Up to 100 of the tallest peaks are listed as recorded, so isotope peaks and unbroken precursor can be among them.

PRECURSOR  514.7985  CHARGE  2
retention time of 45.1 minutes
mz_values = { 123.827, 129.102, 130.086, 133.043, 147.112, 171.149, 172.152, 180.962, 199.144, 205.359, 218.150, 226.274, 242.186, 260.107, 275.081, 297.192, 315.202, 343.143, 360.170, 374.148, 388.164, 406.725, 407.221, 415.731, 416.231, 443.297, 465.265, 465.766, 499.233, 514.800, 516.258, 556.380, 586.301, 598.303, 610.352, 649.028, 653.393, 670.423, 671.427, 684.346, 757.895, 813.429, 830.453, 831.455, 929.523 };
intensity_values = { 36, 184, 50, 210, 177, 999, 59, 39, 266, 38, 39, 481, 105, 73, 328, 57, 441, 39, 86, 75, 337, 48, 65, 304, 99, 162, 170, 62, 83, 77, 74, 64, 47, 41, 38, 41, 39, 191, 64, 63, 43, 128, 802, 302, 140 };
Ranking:
- VVC[+57.0215]NLKPAK (0.99)
Theoretical neutral mass: 1027.5848 Da | Intensity explained: 85% | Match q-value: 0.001 | Organism: Chlamydomonas reinhardtii | Neutral mass: 1027.582 Da | Peptide ends: one end was not made by the enzyme | Stretches of unproven order: none
Identified fragments: 129.102 y1-H2O, 130.086 y1-NH3, 133.043 immonium C(cam), 147.112 y1, 171.149 a2, 172.152 a2 isotope, 199.144 b2, 218.150 y2, 242.186 int. LK, 260.107 int. VC[+57.0215], 275.081 int. C[+57.0215]N, 297.192 y3-H2O, 315.202 y3, 374.148 int. VC[+57.0215]N, 388.164 int. C[+57.0215]NL, 407.221 y7-NH3++, 415.731 y7++, 416.231 y7++ isotope, 443.297 y4, 465.265 y8++, 465.766 y8++ isotope, 514.800 parent++, 516.258 int. C[+57.0215]NLK, 556.380 y5, 586.301 b5, 653.393 y6-NH3, 670.423 y6, 671.427 y6 isotope, 813.429 y7-NH3, 830.453 y7, 831.455 y7 isotope, 929.523 y8

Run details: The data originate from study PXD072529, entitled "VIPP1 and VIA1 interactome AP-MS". Species listed for the study: Synechocystis sp. PCC 6803 and Chlamydomonas reinhardtii. Conditions of this sample: extract: co-immunoprecipitation eluate, in-gel trypsin digest. Enzyme used for proteolysis: trypsin. The spectra were recorded with HCD fragmentation.